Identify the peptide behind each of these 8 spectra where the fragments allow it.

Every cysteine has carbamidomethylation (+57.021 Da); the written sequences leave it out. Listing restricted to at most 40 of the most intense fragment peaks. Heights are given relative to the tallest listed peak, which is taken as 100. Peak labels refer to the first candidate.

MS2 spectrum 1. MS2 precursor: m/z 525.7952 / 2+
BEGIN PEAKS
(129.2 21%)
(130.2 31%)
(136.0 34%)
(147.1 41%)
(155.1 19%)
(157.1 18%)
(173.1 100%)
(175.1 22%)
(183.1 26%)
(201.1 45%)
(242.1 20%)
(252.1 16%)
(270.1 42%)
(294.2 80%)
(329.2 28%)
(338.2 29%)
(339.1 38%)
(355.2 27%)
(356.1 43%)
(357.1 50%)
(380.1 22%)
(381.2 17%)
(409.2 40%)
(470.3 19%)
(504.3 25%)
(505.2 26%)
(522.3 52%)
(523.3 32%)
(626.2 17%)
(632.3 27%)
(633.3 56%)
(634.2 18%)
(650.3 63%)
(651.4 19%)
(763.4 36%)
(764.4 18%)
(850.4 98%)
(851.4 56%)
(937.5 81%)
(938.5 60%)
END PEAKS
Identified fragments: 147.1 y1, 294.2 y2, 409.2 y3, 522.3 y4, 650.3 y5, 763.4 y6, 850.4 y7, 937.5 y8, 201.1 b2, 504.3 y4-H2O, 505.2 y4-NH3, 632.3 y5-H2O, 183.1 b2-H2O, 270.1 b3-H2O, 173.1 a2, 651.4 y5 isotope, 764.4 y6 isotope, 851.4 y7 isotope, 938.5 y8 isotope
Likeliest peptide: LSSIQLDFK
Estimated probability: 0.99
Alternatives: -
Molecular formula: C48H79N11O15; Precursor mass error: +0.1 ppm; Organism: Trichodesmium erythraeum; Neutral mass: 1049.576 Da

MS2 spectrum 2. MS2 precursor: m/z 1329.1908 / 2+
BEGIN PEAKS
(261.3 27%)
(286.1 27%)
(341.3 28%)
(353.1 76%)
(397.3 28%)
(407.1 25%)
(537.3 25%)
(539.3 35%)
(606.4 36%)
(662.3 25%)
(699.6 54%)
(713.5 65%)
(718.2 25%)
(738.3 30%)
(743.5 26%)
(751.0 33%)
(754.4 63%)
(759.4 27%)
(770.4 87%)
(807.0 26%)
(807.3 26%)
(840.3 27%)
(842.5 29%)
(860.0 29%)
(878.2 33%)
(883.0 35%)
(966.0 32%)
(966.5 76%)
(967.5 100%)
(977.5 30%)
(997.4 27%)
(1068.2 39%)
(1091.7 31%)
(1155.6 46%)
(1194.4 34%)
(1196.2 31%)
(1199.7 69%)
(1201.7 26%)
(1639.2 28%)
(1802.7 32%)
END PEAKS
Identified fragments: 713.5 y7, 770.4 y8, 966.5 y10, 1201.7 b12, 743.5 a8
Likeliest peptide: IAVDSVSVQAACNQTFPVGGPAIISR
Estimated probability: 0.60
Alternatives: -
Neutral mass: 2656.367 Da

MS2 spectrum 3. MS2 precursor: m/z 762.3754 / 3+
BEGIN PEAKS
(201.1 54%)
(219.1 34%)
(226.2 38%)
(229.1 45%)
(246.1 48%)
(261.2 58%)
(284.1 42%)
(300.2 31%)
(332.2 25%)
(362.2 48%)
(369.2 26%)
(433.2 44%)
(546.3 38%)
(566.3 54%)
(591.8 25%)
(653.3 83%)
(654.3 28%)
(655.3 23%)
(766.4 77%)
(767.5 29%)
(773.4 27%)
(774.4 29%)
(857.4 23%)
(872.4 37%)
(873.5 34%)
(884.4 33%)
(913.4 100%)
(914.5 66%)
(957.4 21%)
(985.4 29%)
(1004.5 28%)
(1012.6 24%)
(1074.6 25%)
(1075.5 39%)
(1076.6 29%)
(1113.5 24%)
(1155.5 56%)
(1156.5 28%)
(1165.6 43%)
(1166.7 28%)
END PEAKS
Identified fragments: 261.2 y2, 362.2 y3, 566.3 y5, 653.3 y6, 766.4 y7, 913.4 y8, 1012.6 y9, 284.1 b3, 857.4 b8, 985.4 b10, 1113.5 b11, 369.2 a4, 654.3 y6 isotope, 767.5 y7 isotope
Likeliest peptide: LGLLEESDGAQCVFLSGFTNK
Estimated probability: 0.99
Alternatives: -
Molecular formula: C100H157N25O34S; Precursor mass error: -0.1 ppm; Organism: Trichodesmium erythraeum; Neutral mass: 2284.104 Da

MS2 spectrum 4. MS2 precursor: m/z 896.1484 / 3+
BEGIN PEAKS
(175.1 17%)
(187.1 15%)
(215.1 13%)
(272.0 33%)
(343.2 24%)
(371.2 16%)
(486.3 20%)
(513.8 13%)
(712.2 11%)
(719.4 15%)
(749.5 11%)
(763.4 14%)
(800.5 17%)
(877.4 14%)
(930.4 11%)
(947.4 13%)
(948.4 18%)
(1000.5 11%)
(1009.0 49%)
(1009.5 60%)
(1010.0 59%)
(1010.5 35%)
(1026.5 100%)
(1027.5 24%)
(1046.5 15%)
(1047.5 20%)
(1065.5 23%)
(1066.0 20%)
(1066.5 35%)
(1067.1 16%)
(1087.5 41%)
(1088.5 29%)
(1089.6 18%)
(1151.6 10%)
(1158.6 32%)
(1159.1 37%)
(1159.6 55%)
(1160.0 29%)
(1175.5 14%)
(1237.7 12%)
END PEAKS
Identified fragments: 175.1 y1, 749.5 y7, 877.4 y8, 1087.5 y10, 1009.5 y18^2, 1065.5 y19^2, 1159.1 y20^2, 215.1 b2, 272.0 b3, 371.2 b4, 800.5 b14^2, 1047.5 b19-H2O^2, 187.1 a2, 343.2 a4, 1088.5 y10 isotope
Likeliest peptide: DVGVWLPSLRPEHIPLQSSLESAR
Estimated probability: 0.90
Alternatives: -
Molecular formula: C120H192N34O36; Precursor mass error: -0.2 ppm; Organism: Trichodesmium erythraeum; Neutral mass: 2685.423 Da

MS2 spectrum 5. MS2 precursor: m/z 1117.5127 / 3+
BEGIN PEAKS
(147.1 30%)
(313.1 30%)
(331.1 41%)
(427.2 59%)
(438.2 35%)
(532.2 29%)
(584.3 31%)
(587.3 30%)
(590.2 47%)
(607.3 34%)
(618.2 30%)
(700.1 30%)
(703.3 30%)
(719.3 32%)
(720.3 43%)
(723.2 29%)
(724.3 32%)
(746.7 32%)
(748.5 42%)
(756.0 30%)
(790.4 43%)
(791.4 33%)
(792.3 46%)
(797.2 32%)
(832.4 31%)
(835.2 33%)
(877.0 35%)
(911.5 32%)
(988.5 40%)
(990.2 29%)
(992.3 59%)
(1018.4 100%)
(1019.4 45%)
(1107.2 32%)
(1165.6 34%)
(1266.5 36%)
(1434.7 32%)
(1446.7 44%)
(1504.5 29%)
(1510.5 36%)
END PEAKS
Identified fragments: 147.1 y1, 790.4 y7, 1018.4 y10, 1165.6 y11, 1266.5 y12, 756.0 y14^2, 877.0 y16^2, 331.1 b3, 607.3 b5, 313.1 b3-H2O, 427.2 b4-NH3, 719.3 b6-NH3, 832.4 b7-NH3, 590.2 b5-NH3 or b10^2, 1510.5 y14 or y27^2, 1019.4 y10 isotope
Likeliest peptide: QMALYEINDTGYQALEPM(+15.99)TFGGNLEQDASK
Estimated probability: 0.90
Alternatives: -
Molecular formula: C144H220N36O52S2; Precursor mass error: +1.3 ppm; Organism: Trichodesmium erythraeum; Neutral mass: 3349.516 Da

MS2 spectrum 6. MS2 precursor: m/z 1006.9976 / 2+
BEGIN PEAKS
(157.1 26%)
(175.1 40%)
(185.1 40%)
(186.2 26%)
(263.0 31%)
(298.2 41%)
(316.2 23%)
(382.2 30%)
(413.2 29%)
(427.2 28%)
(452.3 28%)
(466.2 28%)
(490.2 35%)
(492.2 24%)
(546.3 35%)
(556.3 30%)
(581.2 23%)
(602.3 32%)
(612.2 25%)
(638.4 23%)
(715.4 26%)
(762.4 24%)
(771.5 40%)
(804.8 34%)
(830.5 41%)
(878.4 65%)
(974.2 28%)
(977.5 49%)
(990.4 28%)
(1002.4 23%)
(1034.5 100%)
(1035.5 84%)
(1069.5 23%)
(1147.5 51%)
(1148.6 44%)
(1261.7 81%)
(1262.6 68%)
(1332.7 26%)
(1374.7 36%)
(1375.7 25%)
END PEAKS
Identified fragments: 175.1 y1, 546.3 y5, 830.5 y8, 977.5 y9, 1034.5 y10, 1147.5 y11, 1261.7 y12, 1374.7 y13, 263.0 b2, 492.2 b4, 157.1 y1-H2O, 1035.5 y10 isotope, 1148.6 y11 isotope, 1262.6 y12 isotope, 1375.7 y13 isotope
Likeliest peptide: M(+15.99)DTQFINIGFGNIVSANR
Estimated probability: 0.99
Alternatives: -
Molecular formula: C87H137N25O28S; Precursor mass error: +1.0 ppm; Organism: Trichodesmium erythraeum; Neutral mass: 2011.981 Da

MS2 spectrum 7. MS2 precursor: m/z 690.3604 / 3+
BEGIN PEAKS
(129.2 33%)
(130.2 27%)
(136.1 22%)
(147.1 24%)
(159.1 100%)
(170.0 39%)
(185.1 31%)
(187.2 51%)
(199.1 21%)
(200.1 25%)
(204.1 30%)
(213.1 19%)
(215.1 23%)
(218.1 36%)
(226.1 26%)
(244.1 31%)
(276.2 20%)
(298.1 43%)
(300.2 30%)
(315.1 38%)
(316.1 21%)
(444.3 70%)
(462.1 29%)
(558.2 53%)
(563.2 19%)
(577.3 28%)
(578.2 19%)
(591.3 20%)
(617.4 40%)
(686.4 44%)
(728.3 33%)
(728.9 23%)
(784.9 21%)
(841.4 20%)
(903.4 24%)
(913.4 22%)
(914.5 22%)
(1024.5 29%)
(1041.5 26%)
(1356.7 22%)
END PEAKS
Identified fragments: 147.1 y1, 218.1 y2, 444.3 y4, 558.2 y5, 686.4 y6, 913.4 y8, 1041.5 y9, 1356.7 y12, 728.3 y13^2, 784.9 y14^2, 315.1 b2, 129.2 y1-H2O, 200.1 y2-H2O, 1024.5 y9-NH3, 298.1 b2-NH3, 159.1 imm. W
Likeliest peptide: WQSVIVDEAQNIKNPEAK
Estimated probability: 0.99
Alternatives: -
Molecular formula: C91H145N25O30; Precursor mass error: +0.2 ppm; Organism: Trichodesmium erythraeum; Neutral mass: 2068.059 Da

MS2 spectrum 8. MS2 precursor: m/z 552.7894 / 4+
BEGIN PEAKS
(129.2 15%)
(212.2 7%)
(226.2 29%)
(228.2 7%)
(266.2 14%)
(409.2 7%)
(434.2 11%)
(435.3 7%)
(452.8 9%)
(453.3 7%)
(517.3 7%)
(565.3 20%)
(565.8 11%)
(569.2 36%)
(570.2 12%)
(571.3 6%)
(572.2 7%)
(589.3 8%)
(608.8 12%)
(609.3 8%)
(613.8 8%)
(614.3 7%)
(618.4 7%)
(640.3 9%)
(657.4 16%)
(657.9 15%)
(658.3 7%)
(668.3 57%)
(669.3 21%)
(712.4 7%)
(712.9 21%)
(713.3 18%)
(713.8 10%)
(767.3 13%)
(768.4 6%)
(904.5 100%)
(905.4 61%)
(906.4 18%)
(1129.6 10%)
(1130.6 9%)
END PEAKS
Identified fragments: 904.5 y8, 452.8 y8^2, 1129.6 y10, 565.3 y10^2, 608.8 y11^2, 657.4 y12^2, 266.2 b2, 569.2 b5, 668.3 b6, 767.3 b7, 712.4 y13-H2O^2, 640.3 a6, 570.2 b5 isotope, 669.3 b6 isotope, 768.4 b7 isotope, 905.4 y8 isotope, 1130.6 y10 isotope
Likeliest peptide: HQMTAVVQPSPKPNSGNFLR
Estimated probability: 0.99
Alternatives: -
Molecular formula: C96H154N30O28S; Precursor mass error: +0.7 ppm; Organism: Trichodesmium erythraeum; Neutral mass: 2207.128 Da

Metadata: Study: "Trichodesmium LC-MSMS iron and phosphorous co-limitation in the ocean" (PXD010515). Derived from Trichodesmium erythraeum IMS101. Proteins were cut into peptides with trypsin. Instrument | Orbitrap Fusion. Fragment m/z values are accurate only to about 0.5.